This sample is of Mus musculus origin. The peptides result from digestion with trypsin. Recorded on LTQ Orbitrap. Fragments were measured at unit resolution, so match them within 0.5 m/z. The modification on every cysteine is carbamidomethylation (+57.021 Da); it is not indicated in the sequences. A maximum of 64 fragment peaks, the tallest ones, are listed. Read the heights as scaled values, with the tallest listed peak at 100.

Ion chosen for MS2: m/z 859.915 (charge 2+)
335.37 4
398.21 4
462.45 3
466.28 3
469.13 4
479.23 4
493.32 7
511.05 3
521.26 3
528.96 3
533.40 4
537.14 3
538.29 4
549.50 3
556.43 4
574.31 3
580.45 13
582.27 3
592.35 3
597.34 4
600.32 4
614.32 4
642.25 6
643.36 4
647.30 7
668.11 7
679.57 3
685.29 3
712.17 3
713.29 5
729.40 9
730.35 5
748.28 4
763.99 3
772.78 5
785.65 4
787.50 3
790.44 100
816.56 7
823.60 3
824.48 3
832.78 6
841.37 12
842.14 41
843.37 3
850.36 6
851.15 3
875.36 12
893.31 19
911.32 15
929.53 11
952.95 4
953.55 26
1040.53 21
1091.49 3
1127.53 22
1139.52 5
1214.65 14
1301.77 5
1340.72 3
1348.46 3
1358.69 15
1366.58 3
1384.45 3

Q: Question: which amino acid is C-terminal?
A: Arginine, i.e. R.

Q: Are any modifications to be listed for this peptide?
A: Yes, the peptide bears a heavy SILAC label on R18.

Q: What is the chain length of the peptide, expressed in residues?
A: Length: 18 residues.

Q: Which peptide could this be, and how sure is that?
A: SSSVGSSSSYPISSAGPR(+6) (99%)

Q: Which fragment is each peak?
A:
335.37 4 y3
398.21 4 ?
462.45 3 ?
466.28 3 ?
469.13 4 ?
479.23 4 ?
493.32 7 y5
511.05 3 ?
521.26 3 ?
528.96 3 ?
533.40 4 ?
537.14 3 ?
538.29 4 ?
549.50 3 ?
556.43 4 ?
574.31 3 b7-H2O
580.45 13 y6
582.27 3 ?
592.35 3 b7
597.34 4 ?
600.32 4 ?
614.32 4 ?
642.25 6 ?
643.36 4 ?
647.30 7 ?
668.11 7 ?
679.57 3 ?
685.29 3 ?
712.17 3 ?
713.29 5 ?
729.40 9 y15++
730.35 5 ?
748.28 4 b9-H2O
763.99 3 ?
772.78 5 ?
785.65 4 ?
787.50 3 ?
790.44 100 y8
816.56 7 y17++
823.60 3 ?
824.48 3 ?
832.78 6 ?
841.37 12 ?
842.14 41 ?
843.37 3 ?
850.36 6 ?
851.15 3 ?
875.36 12 ?
893.31 19 ?
911.32 15 b10-H2O
929.53 11 b10
952.95 4 ?
953.55 26 y9
1040.53 21 y10
1091.49 3 ?
1127.53 22 y11
1139.52 5 b12
1214.65 14 y12
1301.77 5 y13
1340.72 3 y14-H2O
1348.46 3 ?
1358.69 15 y14
1366.58 3 b15-H2O
1384.45 3 ?

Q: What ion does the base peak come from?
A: The identity of the m/z 790.44 peak is y8: the last 8 residues (PISSAGPR), charge 1+.